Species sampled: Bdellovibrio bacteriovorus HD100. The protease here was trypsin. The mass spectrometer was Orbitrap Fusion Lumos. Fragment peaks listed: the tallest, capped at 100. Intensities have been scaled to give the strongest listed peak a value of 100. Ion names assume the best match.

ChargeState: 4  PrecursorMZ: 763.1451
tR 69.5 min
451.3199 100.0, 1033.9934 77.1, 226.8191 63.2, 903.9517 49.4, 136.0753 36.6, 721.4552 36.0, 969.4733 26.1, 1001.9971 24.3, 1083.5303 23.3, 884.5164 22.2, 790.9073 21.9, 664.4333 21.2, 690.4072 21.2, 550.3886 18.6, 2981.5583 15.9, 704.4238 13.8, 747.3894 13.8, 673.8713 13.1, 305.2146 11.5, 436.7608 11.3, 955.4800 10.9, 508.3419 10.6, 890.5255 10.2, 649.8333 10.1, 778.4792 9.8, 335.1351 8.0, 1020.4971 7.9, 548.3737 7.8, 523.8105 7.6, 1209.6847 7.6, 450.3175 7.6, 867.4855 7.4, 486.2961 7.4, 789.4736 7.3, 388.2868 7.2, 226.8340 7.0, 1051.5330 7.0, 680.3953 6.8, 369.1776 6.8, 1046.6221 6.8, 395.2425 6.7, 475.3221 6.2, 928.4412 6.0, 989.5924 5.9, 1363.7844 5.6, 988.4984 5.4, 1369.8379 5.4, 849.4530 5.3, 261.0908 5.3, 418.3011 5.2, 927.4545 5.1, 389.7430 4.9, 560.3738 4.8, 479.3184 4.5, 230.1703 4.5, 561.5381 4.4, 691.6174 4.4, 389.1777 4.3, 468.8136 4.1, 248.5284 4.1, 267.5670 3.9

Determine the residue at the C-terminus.
Lysine, K.

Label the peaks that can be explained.
451.3199 y1, 550.3886 y2, 664.4333 y3, 721.4552 y4, 884.5164 y5, 475.3221 b2, 690.4072 b4, 789.4736 b5, 890.5255 b6, 989.5924 b7, 1046.6221 b8, 1209.6847 b9, 673.8713 b10²⁺, 747.3894 b11²⁺, 790.9073 b12²⁺, 903.9517 b14²⁺, 969.4733 b15²⁺, 1033.9934 b16²⁺, 1083.5303 b17²⁺, 704.4238 y4-NH3, 867.4855 y5-NH3, 548.3737 a3, 261.0908 int. EM, 335.1351 int. YGN, 136.0753 imm Y, 305.2146 whole tag

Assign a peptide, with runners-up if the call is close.
(tmtpro)-GLTNVTVGYHM(ox)SPEMEVYGNVK(tmtpro) (prob. 99%)